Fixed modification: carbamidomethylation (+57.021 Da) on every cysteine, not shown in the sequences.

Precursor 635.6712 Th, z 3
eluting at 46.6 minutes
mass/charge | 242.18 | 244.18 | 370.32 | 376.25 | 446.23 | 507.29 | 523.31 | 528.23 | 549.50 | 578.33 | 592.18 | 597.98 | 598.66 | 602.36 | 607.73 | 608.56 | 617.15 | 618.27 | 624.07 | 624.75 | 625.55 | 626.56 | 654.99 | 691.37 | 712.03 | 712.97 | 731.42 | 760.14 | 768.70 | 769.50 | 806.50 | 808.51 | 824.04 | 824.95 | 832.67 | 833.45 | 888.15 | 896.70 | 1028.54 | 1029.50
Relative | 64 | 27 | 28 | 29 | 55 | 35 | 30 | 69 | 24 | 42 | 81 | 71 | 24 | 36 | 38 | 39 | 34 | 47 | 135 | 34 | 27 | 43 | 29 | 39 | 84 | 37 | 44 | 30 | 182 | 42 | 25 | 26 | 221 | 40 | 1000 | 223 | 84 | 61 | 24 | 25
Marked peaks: 507.29 = y5 | 578.33 = y6 | 691.37 = y7 | 806.50 = y8 | 654.99 = y13^2 | 712.03 = y14^2 | 768.70 = y15^2 | 832.67 = y16^2 | 896.70 = y17^2 | 242.18 = b2 | 370.32 = b3 | 607.73 = b11^2 | 592.18 = y17-H2O^3
Peptide matches:
- IQQINSGEKTDLASSVSK (prob. 99%)
Modifications: none
Monoisotopic mass: 1903.9851 Da
Intensity explained: 53%
Bond coverage: 9 of 17
Residues whose order the peaks leave open: S6-T10, S14-K18

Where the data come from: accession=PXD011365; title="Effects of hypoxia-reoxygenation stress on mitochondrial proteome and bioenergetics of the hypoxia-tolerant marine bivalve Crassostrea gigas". In terms of species, the sample is from Magallana gigas. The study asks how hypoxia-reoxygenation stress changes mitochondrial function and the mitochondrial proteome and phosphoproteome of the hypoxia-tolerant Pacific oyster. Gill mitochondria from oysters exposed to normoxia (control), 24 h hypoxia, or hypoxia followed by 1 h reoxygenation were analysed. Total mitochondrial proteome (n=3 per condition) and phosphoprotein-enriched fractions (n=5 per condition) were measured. Sample conditions: material: gill mitochondria; extract: phosphoprotein-enriched mitochondrial proteins. Digestion protease: trypsin. Fragmentation = CID. Fragment m/z values are accurate only to about 0.5.